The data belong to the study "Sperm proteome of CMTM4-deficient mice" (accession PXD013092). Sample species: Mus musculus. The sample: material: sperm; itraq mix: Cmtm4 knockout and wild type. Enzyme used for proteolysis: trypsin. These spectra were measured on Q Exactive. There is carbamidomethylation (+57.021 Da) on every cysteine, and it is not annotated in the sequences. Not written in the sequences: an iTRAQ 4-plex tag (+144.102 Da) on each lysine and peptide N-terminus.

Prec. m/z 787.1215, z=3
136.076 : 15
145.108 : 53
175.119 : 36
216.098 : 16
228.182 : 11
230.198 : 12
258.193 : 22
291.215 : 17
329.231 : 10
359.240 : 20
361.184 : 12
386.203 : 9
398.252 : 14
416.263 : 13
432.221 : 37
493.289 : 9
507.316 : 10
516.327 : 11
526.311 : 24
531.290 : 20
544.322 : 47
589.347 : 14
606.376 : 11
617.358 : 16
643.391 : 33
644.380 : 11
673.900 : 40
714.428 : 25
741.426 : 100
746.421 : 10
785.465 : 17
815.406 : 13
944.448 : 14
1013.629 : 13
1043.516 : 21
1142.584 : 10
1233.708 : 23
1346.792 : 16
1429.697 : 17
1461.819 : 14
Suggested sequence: IASQVAALDLGYKPGVEAIR
Confidence: firm
Mods: only the fixed ones | Chemical formula: C101[13C]6H179N27[15N]2O30 | Explained intensity: 77% | Bond coverage: 15 of 19 | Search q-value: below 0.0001 | Taxon: Mus musculus | Residues the ladder does not order: G11-Y12, G15-E17, A18-I19
What each peak is: 136.076 (Y immonium); 145.108 (whole tag); 175.119 (y1); 216.098 (SQ internal); 230.198 (a1); 258.193 (b1); 329.231 (b2); 359.240 (y3); 386.203 (ASQV internal); 398.252 (b3-H2O); 416.263 (b3); 493.289 (GYK internal); 507.316 (y8^2); 516.327 (a4); 526.311 (b4-H2O); 544.322 (b4); 606.376 (LGYK internal); 617.358 (y10^2); 643.391 (b5); 644.380 (y6); 673.900 (y11^2); 714.428 (b6); 741.426 (y7); 785.465 (b7); 1013.629 (y8); 1233.708 (y10); 1346.792 (y11); 1461.819 (y12)